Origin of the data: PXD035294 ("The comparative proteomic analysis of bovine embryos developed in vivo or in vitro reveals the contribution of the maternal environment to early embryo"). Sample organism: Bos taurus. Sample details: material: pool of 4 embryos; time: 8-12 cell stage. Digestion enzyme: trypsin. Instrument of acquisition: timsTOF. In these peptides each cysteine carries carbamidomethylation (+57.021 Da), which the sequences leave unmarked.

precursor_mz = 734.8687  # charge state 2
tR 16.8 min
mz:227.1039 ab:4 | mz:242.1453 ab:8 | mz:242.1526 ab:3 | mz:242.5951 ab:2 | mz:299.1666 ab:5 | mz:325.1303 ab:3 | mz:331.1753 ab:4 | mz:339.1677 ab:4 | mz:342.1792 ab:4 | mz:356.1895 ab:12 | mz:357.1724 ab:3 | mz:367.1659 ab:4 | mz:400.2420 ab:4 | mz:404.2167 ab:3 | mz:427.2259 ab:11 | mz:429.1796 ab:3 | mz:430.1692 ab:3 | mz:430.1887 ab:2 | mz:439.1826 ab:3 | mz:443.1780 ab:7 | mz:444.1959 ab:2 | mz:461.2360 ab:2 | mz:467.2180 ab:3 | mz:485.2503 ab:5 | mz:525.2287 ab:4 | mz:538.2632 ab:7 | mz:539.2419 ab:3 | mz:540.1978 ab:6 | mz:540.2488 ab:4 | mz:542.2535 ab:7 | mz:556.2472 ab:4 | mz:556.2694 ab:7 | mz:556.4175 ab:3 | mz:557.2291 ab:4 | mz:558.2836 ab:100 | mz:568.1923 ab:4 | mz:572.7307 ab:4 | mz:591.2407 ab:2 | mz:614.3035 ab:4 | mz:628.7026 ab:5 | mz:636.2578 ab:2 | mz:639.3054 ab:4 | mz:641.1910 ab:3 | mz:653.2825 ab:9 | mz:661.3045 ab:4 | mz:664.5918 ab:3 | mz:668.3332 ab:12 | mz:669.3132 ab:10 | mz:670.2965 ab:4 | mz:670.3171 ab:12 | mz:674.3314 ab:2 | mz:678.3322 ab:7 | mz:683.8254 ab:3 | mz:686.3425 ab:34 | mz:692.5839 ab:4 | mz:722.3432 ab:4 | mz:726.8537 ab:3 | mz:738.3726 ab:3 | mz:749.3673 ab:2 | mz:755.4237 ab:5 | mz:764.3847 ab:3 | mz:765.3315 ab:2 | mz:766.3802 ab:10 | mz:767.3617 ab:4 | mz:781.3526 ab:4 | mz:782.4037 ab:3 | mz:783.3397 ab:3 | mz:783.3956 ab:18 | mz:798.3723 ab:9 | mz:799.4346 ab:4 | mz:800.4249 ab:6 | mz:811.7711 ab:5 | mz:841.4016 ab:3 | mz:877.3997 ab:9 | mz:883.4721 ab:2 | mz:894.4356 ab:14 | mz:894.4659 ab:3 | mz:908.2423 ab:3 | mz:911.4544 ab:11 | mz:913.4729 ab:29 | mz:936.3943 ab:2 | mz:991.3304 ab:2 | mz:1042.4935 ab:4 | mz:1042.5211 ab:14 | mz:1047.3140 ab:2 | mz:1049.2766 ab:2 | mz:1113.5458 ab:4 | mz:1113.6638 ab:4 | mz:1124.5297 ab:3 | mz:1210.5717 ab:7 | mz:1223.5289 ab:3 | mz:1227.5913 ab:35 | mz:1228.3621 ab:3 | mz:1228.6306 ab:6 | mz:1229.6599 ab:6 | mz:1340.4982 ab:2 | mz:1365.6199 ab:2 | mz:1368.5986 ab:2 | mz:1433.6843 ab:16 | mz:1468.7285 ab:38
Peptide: IQNAENIQPGEQK (0.99)
Mods: none | Theoretical neutral mass: 1467.7318 Da | Share of listed intensity explained: 61% | Bonds covered: 10 of 12 | Protein match: Eukaryotic translation initiation factor 4 gamma 1 (EIF4G1, F1MX04) | Protein positions: 588-600 | Neutral mass: 1467.723 Da | Order taken from the database: E11-K13
Ion assignments: 404.2167 = y3; 461.2360 = y4; 558.2836 = y5; 686.3425 = y6; 799.4346 = y7; 913.4729 = y8; 1042.5211 = y9; 1113.5458 = y10; 1227.5913 = y11; 614.3035 = y11²⁺; 678.3322 = y12²⁺; 242.1526 = b2; 356.1895 = b3; 427.2259 = b4; 556.2694 = b5; 670.3171 = b6; 783.3956 = b7; 911.4544 = b8; 668.3332 = y6-H2O; 669.3132 = y6-NH3; 782.4037 = y7-NH3; 1210.5717 = y11-NH3; 339.1677 = b3-NH3; 538.2632 = b5-H2O; 539.2419 = b5-NH3; 653.2825 = b6-NH3; 766.3802 = b7-NH3; 894.4356 = b8-NH3; 1468.7285 = parent